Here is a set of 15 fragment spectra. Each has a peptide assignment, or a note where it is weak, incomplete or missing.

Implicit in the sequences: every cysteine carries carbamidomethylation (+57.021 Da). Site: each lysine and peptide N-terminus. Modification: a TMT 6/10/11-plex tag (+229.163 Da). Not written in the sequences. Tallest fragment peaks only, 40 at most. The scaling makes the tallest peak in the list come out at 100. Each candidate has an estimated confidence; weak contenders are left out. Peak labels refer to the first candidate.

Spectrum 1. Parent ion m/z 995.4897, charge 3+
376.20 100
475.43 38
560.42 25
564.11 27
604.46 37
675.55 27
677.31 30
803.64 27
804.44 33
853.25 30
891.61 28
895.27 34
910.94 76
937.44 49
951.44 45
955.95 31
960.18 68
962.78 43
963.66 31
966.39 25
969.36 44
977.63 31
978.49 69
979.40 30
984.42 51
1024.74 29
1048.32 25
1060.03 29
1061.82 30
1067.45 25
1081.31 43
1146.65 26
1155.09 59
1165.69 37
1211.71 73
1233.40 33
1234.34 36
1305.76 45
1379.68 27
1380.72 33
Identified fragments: none
Peptide call: unassigned
Measured neutral mass: 2983.447 Da

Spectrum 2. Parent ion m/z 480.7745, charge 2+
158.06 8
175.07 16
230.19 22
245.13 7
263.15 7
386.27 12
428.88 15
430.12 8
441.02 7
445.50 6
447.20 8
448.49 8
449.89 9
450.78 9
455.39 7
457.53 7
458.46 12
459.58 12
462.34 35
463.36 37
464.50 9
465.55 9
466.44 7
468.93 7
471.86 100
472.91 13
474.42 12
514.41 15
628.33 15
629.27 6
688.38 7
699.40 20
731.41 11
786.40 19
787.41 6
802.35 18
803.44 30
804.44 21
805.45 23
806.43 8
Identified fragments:
175.07 → y1
447.20 → y4
386.27 → b2
514.41 → b3
628.33 → b4
699.40 → b5
786.40 → b6
158.06 → y1-NH3
245.13 → y2-NH3
471.86 → precursor-H2O^2
629.27 → b4+i
787.41 → b6+i
Peptide call: GVQNASR
Confidence: moderate, 75%
Alternative assignments: anything else (very weak, 25%)
Measured neutral mass: 959.534 Da

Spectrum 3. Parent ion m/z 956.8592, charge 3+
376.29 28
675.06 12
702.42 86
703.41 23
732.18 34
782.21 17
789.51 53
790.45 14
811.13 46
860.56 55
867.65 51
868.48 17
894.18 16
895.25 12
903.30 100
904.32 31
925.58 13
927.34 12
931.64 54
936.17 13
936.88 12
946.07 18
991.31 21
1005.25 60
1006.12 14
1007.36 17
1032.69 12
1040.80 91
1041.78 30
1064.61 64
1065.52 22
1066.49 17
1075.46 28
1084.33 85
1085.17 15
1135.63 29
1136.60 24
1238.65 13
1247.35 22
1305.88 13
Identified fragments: none
Peptide call: unidentified
Measured neutral mass: 2867.556 Da

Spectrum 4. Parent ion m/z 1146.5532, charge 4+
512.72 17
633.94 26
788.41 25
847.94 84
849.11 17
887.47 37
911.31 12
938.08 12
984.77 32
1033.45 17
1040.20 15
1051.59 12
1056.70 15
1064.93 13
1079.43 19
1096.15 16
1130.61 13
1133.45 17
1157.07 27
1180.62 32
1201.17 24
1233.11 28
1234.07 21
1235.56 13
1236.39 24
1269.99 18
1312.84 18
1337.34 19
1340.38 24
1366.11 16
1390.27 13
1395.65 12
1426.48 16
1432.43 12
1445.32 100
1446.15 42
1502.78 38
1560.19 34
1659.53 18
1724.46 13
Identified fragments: none
Peptide call: unknown
Measured neutral mass: 4582.184 Da

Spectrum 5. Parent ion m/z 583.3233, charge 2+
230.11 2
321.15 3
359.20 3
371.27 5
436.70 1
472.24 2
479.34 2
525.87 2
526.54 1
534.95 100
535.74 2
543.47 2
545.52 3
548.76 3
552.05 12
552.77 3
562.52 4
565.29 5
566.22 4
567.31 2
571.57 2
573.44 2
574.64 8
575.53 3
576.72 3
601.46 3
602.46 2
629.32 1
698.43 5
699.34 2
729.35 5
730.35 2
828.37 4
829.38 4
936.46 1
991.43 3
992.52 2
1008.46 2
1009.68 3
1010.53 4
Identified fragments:
565.29 → y4
359.20 → b1
472.24 → b2
729.35 → b4
828.37 → b5
991.43 → b6
321.15 → y2-NH3
573.44 → a3
730.35 → b4+i
992.52 → b6+i
Peptide call: EIEQVYR
Confidence: strong, 90%
Alternative assignments: none in contention
Molecular formula: C49[13C]4H85N12[15N]O16 | Calculated monoisotopic mass: 1164.6342 Da | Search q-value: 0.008 | From protein: Periphilin-1 (PPHLN1, Q8NEY8) | Measured neutral mass: 1164.632 Da

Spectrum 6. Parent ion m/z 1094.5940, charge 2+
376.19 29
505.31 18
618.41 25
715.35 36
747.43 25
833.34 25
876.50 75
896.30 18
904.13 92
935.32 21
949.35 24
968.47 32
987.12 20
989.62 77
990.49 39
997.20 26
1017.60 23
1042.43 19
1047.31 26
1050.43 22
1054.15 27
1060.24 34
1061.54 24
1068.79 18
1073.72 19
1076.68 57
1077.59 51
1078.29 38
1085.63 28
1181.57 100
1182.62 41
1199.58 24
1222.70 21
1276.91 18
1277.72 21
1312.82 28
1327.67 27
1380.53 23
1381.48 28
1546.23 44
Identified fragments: none
Peptide call: no peptide assigned
Measured neutral mass: 2187.173 Da

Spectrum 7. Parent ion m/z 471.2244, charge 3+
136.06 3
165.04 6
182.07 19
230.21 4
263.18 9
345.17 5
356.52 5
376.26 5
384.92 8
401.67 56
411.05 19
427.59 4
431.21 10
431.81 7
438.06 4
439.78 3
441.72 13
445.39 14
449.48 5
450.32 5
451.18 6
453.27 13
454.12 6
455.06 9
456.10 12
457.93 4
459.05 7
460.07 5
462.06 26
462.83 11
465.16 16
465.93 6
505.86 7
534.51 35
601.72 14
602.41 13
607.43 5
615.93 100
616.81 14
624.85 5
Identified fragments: none
Peptide call: unknown
Measured neutral mass: 1410.651 Da

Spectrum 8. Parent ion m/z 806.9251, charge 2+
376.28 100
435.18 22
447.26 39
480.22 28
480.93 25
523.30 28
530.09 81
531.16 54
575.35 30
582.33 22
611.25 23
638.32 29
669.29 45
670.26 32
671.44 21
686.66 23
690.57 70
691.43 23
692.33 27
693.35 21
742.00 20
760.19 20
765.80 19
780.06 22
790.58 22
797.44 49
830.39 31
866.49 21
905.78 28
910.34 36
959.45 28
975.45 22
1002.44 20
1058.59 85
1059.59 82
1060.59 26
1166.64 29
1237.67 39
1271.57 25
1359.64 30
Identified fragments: none
Peptide call: none found
Measured neutral mass: 1611.836 Da

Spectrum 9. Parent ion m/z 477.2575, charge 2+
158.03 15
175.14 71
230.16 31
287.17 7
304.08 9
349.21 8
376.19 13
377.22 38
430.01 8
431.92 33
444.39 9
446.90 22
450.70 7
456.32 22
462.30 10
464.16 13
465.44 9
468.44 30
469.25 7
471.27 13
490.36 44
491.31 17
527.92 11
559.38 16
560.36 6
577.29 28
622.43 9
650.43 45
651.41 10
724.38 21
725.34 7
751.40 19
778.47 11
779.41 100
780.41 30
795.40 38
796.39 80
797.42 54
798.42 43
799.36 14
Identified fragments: none
Peptide call: no peptide assigned
Measured neutral mass: 952.500 Da

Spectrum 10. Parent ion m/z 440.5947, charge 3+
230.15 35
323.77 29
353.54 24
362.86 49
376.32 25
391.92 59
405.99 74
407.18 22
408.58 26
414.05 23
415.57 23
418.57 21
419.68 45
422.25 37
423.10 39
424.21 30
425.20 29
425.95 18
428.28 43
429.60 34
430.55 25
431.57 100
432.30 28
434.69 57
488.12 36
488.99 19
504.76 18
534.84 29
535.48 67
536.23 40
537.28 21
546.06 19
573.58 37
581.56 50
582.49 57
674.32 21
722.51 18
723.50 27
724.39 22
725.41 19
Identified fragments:
376.32 → y1
353.54 → y4^2
431.57 → y5^2
488.12 → y6^2
422.25 → b5^2
434.69 → precursor-H2O^3
Peptide call: DNRDLTK
Confidence: moderate, 65%
Alternative assignments: anything else (very weak, 35%)
Measured neutral mass: 1318.762 Da

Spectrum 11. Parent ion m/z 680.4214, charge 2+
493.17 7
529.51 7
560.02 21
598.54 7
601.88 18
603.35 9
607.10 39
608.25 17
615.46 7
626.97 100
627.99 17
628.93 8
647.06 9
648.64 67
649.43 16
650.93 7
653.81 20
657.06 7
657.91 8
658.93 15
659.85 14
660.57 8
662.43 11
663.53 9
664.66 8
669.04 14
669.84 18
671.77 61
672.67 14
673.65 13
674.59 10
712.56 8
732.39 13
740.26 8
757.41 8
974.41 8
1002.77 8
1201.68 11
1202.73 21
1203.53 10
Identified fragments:
603.35 → y3
732.39 → y4
974.41 → y6
757.41 → b4
740.26 → b4-NH3
671.77 → precursor-H2O^2
Peptide call: RIEELNK
Confidence: weak, 45%
Alternative assignments: anything else (weak, 55%)
Measured neutral mass: 1358.828 Da

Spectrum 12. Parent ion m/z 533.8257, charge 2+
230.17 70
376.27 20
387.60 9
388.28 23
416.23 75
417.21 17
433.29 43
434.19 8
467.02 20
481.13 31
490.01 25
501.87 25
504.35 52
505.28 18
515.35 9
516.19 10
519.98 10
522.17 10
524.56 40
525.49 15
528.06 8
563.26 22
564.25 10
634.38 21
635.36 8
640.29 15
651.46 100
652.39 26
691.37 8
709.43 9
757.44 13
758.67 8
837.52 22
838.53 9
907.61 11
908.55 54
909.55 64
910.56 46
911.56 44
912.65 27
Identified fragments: none
Peptide call: no peptide assigned
Measured neutral mass: 1065.637 Da

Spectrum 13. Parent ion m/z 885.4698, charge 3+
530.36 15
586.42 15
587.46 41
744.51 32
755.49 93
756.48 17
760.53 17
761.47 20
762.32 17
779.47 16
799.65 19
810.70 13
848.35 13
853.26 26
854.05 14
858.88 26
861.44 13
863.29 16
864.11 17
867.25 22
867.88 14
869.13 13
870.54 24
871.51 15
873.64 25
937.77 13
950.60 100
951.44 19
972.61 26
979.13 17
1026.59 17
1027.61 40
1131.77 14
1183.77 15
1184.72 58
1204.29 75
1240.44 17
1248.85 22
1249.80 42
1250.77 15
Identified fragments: none
Peptide call: no confident match
Measured neutral mass: 2653.388 Da

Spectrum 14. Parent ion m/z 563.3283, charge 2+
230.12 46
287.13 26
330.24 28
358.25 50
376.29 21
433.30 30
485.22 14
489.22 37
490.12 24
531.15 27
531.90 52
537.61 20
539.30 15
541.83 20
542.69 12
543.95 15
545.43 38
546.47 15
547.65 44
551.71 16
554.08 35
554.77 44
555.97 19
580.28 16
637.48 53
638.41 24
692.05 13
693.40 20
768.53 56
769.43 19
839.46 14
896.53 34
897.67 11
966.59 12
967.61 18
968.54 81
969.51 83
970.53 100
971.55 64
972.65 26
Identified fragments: none
Peptide call: no peptide assigned
Measured neutral mass: 1124.642 Da

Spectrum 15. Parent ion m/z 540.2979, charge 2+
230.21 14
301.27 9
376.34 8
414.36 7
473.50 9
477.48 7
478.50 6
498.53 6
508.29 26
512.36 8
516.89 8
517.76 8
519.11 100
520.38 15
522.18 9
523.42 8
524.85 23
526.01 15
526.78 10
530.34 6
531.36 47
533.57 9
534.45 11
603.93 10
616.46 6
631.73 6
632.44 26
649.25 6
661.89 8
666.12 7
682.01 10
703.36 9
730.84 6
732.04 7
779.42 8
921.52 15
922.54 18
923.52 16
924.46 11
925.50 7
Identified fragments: none
Peptide call: unidentified
Measured neutral mass: 1078.581 Da

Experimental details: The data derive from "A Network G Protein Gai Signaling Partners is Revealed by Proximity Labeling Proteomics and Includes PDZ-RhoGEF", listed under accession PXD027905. The sample under study is from Homo sapiens. The digestion used trypsin. Instrument: Orbitrap Fusion; fragmentation: CID. Fragment tolerance: 0.5 m/z.